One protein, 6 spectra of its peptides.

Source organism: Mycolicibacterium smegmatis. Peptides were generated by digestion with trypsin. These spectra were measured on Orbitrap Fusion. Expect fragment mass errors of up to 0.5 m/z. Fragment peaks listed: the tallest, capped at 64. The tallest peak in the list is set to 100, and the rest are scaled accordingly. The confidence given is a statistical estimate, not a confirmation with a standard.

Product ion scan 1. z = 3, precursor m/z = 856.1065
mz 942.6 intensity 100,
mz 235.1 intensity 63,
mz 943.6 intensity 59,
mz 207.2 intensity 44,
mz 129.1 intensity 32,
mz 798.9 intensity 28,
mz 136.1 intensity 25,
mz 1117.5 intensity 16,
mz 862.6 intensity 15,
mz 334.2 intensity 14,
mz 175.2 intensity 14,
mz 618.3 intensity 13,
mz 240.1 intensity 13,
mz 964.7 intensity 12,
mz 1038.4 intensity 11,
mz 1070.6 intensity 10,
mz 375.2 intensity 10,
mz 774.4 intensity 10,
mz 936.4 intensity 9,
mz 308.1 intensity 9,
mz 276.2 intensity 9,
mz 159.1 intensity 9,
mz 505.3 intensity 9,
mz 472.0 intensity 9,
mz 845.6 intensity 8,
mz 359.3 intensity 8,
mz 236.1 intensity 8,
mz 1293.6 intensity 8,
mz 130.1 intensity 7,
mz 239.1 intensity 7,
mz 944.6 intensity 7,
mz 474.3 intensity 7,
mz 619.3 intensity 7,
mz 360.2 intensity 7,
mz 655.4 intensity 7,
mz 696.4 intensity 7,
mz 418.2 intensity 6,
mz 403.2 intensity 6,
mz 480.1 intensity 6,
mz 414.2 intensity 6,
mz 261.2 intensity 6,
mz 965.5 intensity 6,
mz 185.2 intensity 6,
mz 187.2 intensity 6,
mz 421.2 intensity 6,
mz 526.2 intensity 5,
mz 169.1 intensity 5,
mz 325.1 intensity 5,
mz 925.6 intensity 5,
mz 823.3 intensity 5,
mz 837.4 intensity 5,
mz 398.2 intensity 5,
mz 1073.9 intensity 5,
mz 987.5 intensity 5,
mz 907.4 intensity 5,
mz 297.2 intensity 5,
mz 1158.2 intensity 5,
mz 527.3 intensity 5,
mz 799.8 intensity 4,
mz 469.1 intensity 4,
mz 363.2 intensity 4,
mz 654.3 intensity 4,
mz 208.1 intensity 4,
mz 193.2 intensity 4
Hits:
* AYVSAFGFKGPDQQKPAGVLSGGER	near certain
Peaks accounted for: 136.1 immonium Y, 175.2 y1, 207.2 a2, 235.1 b2, 334.2 b3, 359.3 y7^2+, 403.2 b4-18, 418.2 y4, 421.2 b4, 472.0 y10^2+, 474.3 b5-18, 505.3 y5, 618.3 y6, 619.3 y6 iso1, 696.4 b7, 774.4 y8, 798.9 y16^2+, 845.6 y9, 862.6 y17^2+, 936.4 y18^2+, 942.6 y10, 943.6 y10 iso1, 964.7 y19^2+, 1038.4 y20^2+, 1070.6 y11, 1117.5 y22^2+

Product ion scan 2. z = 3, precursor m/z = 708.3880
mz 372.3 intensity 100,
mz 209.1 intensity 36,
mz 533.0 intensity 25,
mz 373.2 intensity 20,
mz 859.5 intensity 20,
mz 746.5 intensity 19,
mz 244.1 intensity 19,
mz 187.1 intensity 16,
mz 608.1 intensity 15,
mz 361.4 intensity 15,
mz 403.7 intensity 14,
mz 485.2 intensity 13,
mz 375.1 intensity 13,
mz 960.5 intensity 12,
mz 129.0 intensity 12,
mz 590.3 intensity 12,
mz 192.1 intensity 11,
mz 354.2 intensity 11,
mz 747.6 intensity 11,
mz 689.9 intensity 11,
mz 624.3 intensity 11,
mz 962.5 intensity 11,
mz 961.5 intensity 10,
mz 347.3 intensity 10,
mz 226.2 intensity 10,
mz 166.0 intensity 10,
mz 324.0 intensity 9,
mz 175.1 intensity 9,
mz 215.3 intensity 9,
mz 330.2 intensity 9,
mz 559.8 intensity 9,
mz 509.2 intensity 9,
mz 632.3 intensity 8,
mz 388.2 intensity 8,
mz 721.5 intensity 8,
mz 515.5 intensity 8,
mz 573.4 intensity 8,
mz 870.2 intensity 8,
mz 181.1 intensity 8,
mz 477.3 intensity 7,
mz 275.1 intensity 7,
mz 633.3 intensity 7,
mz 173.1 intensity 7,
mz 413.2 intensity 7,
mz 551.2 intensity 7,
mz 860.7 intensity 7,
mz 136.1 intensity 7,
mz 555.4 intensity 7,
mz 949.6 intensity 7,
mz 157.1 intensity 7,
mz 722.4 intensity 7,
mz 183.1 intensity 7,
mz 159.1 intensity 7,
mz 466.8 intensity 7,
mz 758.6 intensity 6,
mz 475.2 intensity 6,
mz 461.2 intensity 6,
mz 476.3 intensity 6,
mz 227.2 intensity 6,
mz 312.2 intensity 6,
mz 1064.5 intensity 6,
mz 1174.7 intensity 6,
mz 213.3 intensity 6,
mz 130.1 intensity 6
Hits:
* AHGDKVILDDVTLNFLPGAK	near certain
Peaks accounted for: 129.0 y1-18, 181.1 a2, 209.1 b2, 275.1 y3, 354.2 y4-18, 361.4 b7^2+, 372.3 y4, 373.2 y4 iso1, 475.2 b9^2+, 485.2 y5, 509.2 b5, 533.0 b10^2+, 573.4 b11-18^2+, 590.3 b6-18, 608.1 b6, 632.3 y6, 689.9 b13^2+, 721.5 b7, 746.5 y7 or b14^2+, 758.6 y14^2+, 859.5 y8, 860.7 y8 iso1, 949.6 b9, 960.5 y9, 1064.5 b10, 1174.7 y11

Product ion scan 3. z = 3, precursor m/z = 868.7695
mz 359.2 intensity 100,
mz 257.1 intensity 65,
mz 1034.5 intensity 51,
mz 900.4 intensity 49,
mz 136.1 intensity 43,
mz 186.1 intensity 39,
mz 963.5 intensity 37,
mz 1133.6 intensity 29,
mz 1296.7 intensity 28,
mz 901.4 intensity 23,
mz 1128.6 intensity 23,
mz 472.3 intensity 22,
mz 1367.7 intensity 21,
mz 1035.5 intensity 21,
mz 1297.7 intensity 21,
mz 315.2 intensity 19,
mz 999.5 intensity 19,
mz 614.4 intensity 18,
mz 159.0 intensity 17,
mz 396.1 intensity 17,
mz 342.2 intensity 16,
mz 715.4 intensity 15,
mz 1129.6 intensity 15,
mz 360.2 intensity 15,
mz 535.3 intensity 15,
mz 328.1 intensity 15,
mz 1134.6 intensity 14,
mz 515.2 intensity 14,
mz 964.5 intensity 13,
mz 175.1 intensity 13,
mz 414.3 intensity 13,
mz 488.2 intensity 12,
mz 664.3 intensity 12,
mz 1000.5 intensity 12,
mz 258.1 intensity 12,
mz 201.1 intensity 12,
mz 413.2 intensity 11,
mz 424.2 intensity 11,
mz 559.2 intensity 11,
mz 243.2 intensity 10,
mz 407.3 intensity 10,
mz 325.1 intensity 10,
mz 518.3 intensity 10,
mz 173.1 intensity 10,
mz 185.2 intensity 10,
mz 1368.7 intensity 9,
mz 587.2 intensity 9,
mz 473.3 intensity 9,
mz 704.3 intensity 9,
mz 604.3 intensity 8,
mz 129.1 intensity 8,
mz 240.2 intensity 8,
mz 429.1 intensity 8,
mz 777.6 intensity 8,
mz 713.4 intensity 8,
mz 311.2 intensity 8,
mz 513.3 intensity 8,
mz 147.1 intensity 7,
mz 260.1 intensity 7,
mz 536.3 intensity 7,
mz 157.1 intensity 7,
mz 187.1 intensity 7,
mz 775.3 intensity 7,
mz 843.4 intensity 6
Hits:
* TVWQVVSDGLDYIEVGQNEIPSR	near certain
Peaks accounted for: 136.1 immonium Y, 157.1 y1-18, 159.0 immonium W, 173.1 a2, 175.1 y1, 201.1 b2, 342.2 y3-17, 359.2 y3, 360.2 y3 iso1, 472.3 y4, 473.3 y4 iso1, 515.2 b4, 614.4 b5, 713.4 b6, 715.4 y6, 843.4 y7, 900.4 y8, 901.4 y8 iso1, 999.5 y9, 1000.5 y9 iso1, 1128.6 y10, 1129.6 y10 iso1

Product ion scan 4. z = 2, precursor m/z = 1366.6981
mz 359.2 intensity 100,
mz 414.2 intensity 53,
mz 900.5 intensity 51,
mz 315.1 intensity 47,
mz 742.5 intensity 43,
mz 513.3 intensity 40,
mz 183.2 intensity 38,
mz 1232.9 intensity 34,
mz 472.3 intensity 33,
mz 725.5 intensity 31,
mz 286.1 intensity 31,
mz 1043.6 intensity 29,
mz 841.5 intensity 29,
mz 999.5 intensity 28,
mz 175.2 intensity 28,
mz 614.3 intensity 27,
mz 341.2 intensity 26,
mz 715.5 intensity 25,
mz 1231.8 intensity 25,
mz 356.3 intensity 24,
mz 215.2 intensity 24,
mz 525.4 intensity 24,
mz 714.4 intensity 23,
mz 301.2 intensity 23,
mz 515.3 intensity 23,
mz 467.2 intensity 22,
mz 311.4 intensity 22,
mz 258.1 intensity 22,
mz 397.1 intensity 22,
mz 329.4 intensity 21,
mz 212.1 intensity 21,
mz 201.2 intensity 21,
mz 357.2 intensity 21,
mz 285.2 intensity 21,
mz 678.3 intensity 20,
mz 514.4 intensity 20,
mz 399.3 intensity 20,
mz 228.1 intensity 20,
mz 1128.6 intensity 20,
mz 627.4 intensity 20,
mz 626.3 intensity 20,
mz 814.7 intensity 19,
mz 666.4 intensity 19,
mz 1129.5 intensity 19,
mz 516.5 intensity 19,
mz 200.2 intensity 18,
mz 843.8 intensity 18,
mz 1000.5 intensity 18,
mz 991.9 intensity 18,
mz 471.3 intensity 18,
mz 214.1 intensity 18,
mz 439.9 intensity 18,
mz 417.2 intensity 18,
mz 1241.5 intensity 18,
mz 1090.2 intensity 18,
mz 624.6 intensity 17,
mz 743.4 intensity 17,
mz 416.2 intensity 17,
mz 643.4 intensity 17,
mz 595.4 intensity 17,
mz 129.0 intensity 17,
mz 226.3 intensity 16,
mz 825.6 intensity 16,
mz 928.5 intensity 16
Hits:
* KTVWQVVSDGLDYIEVGQNEIPSR	near certain
Peaks accounted for: 175.2 y1, 212.1 b2-18, 301.2 a3, 329.4 b3, 341.2 y3-18, 359.2 y3, 472.3 y4, 515.3 b4, 626.3 b5-17, 643.4 b5, 714.4 a6, 715.5 y6, 725.5 b6-17, 742.5 b6, 743.4 b6 iso1, 841.5 b7, 900.5 y8, 928.5 b8, 999.5 y9, 1000.5 y9 iso1, 1043.6 b9, 1128.6 y10, 1241.5 y11

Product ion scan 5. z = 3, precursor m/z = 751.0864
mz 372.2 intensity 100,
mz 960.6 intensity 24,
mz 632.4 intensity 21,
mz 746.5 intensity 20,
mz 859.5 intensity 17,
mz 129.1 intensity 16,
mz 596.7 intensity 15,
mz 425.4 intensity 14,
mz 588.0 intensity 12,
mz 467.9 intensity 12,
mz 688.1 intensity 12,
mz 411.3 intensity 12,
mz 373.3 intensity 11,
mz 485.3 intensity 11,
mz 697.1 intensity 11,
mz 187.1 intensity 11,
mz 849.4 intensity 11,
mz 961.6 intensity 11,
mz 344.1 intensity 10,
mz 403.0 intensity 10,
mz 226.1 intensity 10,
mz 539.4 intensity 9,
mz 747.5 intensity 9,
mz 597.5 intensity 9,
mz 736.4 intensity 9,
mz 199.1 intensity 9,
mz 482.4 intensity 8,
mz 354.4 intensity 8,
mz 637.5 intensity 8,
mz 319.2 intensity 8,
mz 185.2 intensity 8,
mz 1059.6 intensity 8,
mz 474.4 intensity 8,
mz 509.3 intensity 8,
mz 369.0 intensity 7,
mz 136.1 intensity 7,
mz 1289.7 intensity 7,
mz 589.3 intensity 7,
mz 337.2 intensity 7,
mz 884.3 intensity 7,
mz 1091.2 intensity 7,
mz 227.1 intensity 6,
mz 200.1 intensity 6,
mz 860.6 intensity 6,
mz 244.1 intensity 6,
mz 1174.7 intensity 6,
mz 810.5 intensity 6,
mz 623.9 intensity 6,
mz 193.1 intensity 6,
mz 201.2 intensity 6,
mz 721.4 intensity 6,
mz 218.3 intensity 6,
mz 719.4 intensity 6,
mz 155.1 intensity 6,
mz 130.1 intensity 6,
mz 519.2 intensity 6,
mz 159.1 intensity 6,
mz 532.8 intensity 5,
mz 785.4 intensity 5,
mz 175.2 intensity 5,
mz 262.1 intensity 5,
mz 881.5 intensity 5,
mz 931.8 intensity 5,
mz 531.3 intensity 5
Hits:
* KAHGDKVILDDVTLNFLPGAK	near certain
Peaks accounted for: 129.1 y1-18, 218.3 y2, 319.2 b3-18 or b6^2+, 337.2 b3, 369.0 b7^2+, 372.2 y4, 373.3 y4 iso1, 425.4 b8^2+, 485.3 y5, 509.3 b5, 539.4 b10^2+, 588.0 y11^2+ or b11-18^2+, 596.7 b11^2+, 632.4 y6, 637.5 b12-18^2+ or b6, 688.1 b13-18^2+, 697.1 b13^2+, 719.4 b7-17, 736.4 b7, 746.5 y7, 747.5 y7 iso1, 810.5 b15^2+, 849.4 b8, 859.5 y8, 860.6 y8 iso1, 884.3 b16^2+, 960.6 y9, 961.6 y9 iso1, 1289.7 y12

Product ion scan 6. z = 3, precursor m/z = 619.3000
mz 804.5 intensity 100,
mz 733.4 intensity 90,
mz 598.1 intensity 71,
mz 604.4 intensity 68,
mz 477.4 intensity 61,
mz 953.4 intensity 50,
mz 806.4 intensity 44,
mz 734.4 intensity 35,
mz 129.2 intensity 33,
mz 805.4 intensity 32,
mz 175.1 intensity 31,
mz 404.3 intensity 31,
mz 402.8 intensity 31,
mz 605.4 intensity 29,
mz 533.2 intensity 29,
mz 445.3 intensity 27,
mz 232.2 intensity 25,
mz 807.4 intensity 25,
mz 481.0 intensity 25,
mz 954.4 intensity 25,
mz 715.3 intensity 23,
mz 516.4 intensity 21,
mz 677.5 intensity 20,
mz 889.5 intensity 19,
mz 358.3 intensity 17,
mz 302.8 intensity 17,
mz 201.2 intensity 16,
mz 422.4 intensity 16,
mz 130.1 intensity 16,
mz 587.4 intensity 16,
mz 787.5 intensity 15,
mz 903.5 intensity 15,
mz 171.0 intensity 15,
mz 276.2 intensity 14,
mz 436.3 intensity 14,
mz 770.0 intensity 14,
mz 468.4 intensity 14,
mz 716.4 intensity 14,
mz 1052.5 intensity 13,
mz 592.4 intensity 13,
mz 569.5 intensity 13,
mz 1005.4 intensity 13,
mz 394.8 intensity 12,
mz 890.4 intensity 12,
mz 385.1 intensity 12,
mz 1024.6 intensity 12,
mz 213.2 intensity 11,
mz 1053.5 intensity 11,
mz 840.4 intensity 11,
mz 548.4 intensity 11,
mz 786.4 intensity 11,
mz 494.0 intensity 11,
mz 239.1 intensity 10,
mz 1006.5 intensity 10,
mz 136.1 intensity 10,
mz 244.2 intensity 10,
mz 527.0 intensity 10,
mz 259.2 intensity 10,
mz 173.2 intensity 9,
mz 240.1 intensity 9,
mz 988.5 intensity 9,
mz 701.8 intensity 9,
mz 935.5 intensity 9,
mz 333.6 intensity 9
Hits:
* LDRYEEM[+15.9949]VAEAEKTR	near certain
Peaks accounted for: 136.1 immonium Y, 175.1 y1, 201.2 a2, 276.2 y2, 302.8 y5^2+, 402.8 y7^2+, 404.3 y3, 468.4 b7-18^2+, 477.4 b7^2+, 527.0 b8^2+, 533.2 y4, 548.4 b4, 587.4 y5-17, 604.4 y5, 605.4 y5 iso1, 677.5 b5, 733.4 y6, 734.4 y6 iso1, 804.5 y7, 805.4 y7 iso1, 806.4 b6, 807.4 b6 iso1, 903.5 y8, 953.4 b7, 954.4 b7 iso1, 1052.5 b8, 1053.5 b8 iso1

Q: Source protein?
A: Energy-dependent translational throttle protein EttA (ettA, I7FI28).

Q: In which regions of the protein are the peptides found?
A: KAHGDKVILDDVTLNFLPGAK (13-33), AHGDKVILDDVTLNFLPGAK (14-33), LDRYEEMVAEAEKTR (287-301), KTVWQVVSDGLDYIEVGQNEIPSR (399-422), TVWQVVSDGLDYIEVGQNEIPSR (400-422), AYVSAFGFKGPDQQKPAGVLSGGER (423-447).

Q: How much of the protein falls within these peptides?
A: Covered: 85 of 557 residues = 15%.